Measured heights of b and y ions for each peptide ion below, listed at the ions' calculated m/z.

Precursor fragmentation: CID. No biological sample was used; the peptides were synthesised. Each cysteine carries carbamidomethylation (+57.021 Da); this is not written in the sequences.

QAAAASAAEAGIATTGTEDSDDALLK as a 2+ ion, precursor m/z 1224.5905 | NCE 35
373.281 ... 1 y3;
413.214 ... 1 b5;
444.318 ... 2 y4;
500.246 ... 1 b6;
559.345 ... 5 y5;
571.283 ... 1 b7;
674.372 ... 7 y6;
683.323 ... 2 y13++;
718.841 ... 1 y14++;
761.404 ... 8 y7;
771.363 ... 7 b9;
775.383 ... 1 y15++;
839.413 ... 1 y17++;
842.400 ... 9 b10;
876.431 ... 10 y8;
899.422 ... 10 b11;
974.971 ... 1 y20++;
1005.474 ... 8 y9;
1012.506 ... 27 b12;
1018.487 ... 1 y21++;
1083.543 ... 17 b13;
1089.524 ... 4 y23++;
1106.521 ... 10 y10;
1125.043 ... 2 y24++;
1160.561 ... 48 y25++;
1163.543 ... 51 y11;
1184.591 ... 10 b14;
1264.590 ... 25 y12;
1285.638 ... 6 b15;
1342.660 ... 3 b16;
1365.638 ... 57 y13;
1436.675 ... 100 y14;
1443.707 ... 5 b17;
1549.759 ... 12 y15;
1572.750 ... 3 b18;
1606.781 ... 46 y16;
1677.818 ... 27 y17;
1687.777 ... 4 b19;
1774.809 ... 2 b20;
1806.860 ... 13 y18;
1877.897 ... 9 y19;
1889.836 ... 1 b21;
1948.935 ... 4 y20

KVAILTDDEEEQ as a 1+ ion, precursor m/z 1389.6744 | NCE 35
405.162 ... 1 y3;
412.292 ... 1 b4;
525.376 ... 5 b5;
534.204 ... 1 y4;
626.424 ... 6 b6;
649.231 ... 1 y5;
741.451 ... 19 b7;
764.258 ... 1 y6;
856.477 ... 27 b8;
865.306 ... 5 y7;
978.390 ... 9 y8;
985.520 ... 19 b9;
1091.474 ... 4 y9;
1114.563 ... 41 b10;
1162.511 ... 4 y10;
1243.605 ... 100 b11;
1261.579 ... 6 y11

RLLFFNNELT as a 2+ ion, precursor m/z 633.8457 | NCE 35
233.150 ... 3 y2;
270.192 ... 1 b2;
339.210 ... 1 b5++;
362.192 ... 1 y3;
383.277 ... 13 b3;
396.232 ... 1 b6++;
453.253 ... 2 b7++;
476.235 ... 1 y4;
517.775 ... 48 b8++;
530.345 ... 13 b4;
574.317 ... 100 b9++;
590.278 ... 3 y5;
677.413 ... 6 b5;
737.346 ... 10 y6;
791.456 ... 3 b6;
884.415 ... 10 y7;
905.499 ... 4 b7;
997.499 ... 1 y8;
1034.542 ... 25 b8;
1110.583 ... 1 y9;
1147.626 ... 6 b9

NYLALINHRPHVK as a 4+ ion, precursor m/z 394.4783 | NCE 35
128.418 ... 1 y3+++;
147.113 ... 1 y1;
192.124 ... 1 y3++;
212.803 ... 1 y5+++;
246.181 ... 1 y2;
258.489 ... 1 y6+++;
278.114 ... 8 b2;
296.503 ... 1 y7+++;
318.701 ... 1 y5++;
334.198 ... 3 y8+++;
365.873 ... 4 b9+++;
371.893 ... 7 y9+++;
383.240 ... 1 y3;
395.572 ... 1 y10+++;
398.224 ... 1 b10+++;
433.267 ... 100 y11+++;
444.252 ... 5 y7++;
462.235 ... 1 b4;
470.256 ... 1 b8++;
476.933 ... 1 b12+++;
480.293 ... 6 y4;
487.621 ... 13 y12+++;
500.794 ... 15 y8++;
548.307 ... 1 b9++;
557.336 ... 11 y9++;
575.319 ... 1 b5;
592.854 ... 7 y10++;
596.833 ... 1 b10++;
636.394 ... 1 y5;
649.396 ... 1 y11++;
665.362 ... 1 b11++;
688.403 ... 1 b6;
730.928 ... 1 y12++;
773.453 ... 1 y6;
802.446 ... 1 b7

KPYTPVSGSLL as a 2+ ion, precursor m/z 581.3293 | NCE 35
226.155 ... 2 b2;
245.186 ... 12 y2;
294.163 ... 1 b5++;
332.218 ... 2 y3;
389.218 ... 8 b3;
389.239 ... 8 y4;
459.240 ... 14 b9++;
476.271 ... 19 y5;
490.266 ... 47 b4;
515.782 ... 100 b10++;
575.340 ... 1 y6;
587.319 ... 1 b5;
672.393 ... 28 y7;
686.387 ... 35 b6;
773.419 ... 16 b7;
773.440 ... 16 y8;
830.441 ... 6 b8;
917.473 ... 38 b9;
936.504 ... 3 y9;
1030.557 ... 19 b10;
1033.556 ... 1 y10

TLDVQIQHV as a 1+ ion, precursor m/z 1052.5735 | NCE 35
330.166 ... 2 b3;
383.204 ... 10 y3;
429.234 ... 6 b4;
496.288 ... 10 y4;
557.293 ... 10 b5;
624.346 ... 10 y5;
670.377 ... 20 b6;
723.415 ... 54 y6;
798.436 ... 15 b7;
838.442 ... 16 y7;
935.495 ... 100 b8;
951.526 ... 2 y8

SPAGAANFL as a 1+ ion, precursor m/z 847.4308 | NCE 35
256.129 ... 1 b3;
279.170 ... 1 y2;
313.151 ... 2 b4;
384.188 ... 16 b5;
393.213 ... 2 y3;
455.225 ... 28 b6;
464.250 ... 3 y4;
535.287 ... 4 y5;
569.268 ... 31 b7;
592.309 ... 14 y6;
663.346 ... 14 y7;
716.336 ... 100 b8;
760.399 ... 6 y8